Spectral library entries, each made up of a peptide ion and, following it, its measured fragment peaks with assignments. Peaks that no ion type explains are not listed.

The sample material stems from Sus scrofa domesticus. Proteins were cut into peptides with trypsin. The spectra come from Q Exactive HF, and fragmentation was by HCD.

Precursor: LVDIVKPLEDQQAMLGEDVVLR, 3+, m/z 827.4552
175.1194 13 y1
185.1653 38 a2
201.1240 7 internal DI-CO
213.1602 20 b2
228.1709 6 internal VK
229.1184 7 internal DI
244.0929 5 internal DQ
288.2041 8 y2
328.1874 38 b3
387.2719 7 y3
413.2773 11 a4
427.2561 7 internal VDIV
441.2715 17 b4
455.2125 6 internal PLED
486.3401 22 y4
540.3411 10 b5
601.3690 14 y5
689.8843 7 b12 2+
725.4010 9 b13 2+
730.4100 12 y6
787.4319 100 y7
900.5162 51 y8
1031.5570 43 y9
1038.5374 6 b19-H2O 2+
1102.5934 36 y10
1122.6318 6 b10
1230.6422 6 y11
1250.6967 7 b11
1812.9075 6 y16
Assignment confidence: 99%

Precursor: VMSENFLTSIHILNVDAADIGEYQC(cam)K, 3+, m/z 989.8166
217.0822 13 internal SE
231.1167 39 b2
251.1510 14 internal IH
307.1439 51 y2
318.1488 14 b3
331.1248 24 internal SEN
417.1917 19 y3-H2O
418.1759 22 y3-NH3
435.2020 19 y3
439.2313 17 internal TSIH
478.1956 20 internal SENF
544.2097 14 b5-NH3
598.2654 49 y4
727.3126 15 y5
784.3301 100 y6
897.4147 74 y7
923.4436 14 y16 2+
1012.4431 55 y8
1083.4780 35 y9
1154.5076 42 y10
1269.5446 57 y11
1368.6156 19 y12
1369.1598 23 y24 2+
1369.6632 45 y24 2+ M+1
1482.6549 35 y13
1595.7419 49 y14
1845.8903 17 y16
Assignment confidence: 99%

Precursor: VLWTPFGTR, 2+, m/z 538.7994
86.0970 74 imm. L/I
120.0811 7 imm. F
159.0918 95 imm. W
175.1189 10 y1
185.1651 100 a2
213.1601 30 b2
260.1396 11 internal WT-CO
272.1763 4 internal LW-CO
288.1343 12 internal WT
289.1593 28 y5 2+
300.1714 6 internal LW
316.1619 4 y3-NH3
330.6770 4 y6-H2O 2+
333.1891 6 y3
399.2391 5 b3
401.2174 4 internal LWT
480.2583 11 y4
500.2872 4 b4
560.2843 10 y5-NH3
577.3096 99 y5
678.3574 35 y6
846.4250 9 y7-H2O
864.4367 65 y7
977.5155 4 y8
Assignment confidence: 99%